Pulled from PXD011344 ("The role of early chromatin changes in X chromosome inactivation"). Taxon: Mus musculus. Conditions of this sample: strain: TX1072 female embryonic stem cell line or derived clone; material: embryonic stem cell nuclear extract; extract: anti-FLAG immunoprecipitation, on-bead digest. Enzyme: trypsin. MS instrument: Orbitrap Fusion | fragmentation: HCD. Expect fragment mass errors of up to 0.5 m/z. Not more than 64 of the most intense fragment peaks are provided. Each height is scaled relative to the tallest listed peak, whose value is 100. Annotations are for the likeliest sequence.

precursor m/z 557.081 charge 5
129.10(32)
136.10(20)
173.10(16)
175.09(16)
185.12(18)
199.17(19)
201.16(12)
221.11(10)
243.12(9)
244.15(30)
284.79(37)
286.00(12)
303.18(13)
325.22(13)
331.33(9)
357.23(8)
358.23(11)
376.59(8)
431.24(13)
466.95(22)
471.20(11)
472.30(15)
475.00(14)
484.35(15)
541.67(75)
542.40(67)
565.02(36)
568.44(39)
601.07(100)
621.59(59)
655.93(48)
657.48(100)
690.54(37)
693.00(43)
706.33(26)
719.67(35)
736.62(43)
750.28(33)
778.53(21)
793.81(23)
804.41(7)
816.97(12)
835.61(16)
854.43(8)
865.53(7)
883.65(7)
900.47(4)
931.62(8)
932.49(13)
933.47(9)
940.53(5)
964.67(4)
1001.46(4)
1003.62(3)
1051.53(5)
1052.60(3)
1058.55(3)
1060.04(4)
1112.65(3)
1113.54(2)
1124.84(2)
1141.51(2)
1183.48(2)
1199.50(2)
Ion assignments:
y1 175.09
y2 303.18
a3 357.23
b6++ 376.59
y3 431.24
b8++ 484.35
b9++ 541.67
y9++ 601.07
b11++ 655.93
y10++ 657.48
b12-H2O++ 690.54
y11++ 693.00
y12++ 736.62
y13++ 793.81
y7 931.62
Top candidate: LRDTEHSQDLDSALLRLEEEQQR [0.99]
Formula: C114H189N37O44 | Share of listed intensity explained: 42% | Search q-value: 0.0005 | Protein's organism: Mus musculus | Neutral mass: 2780.369 Da | Order not shown by the fragments: L1-H6, S7-Q8, L15-R16, L17-E20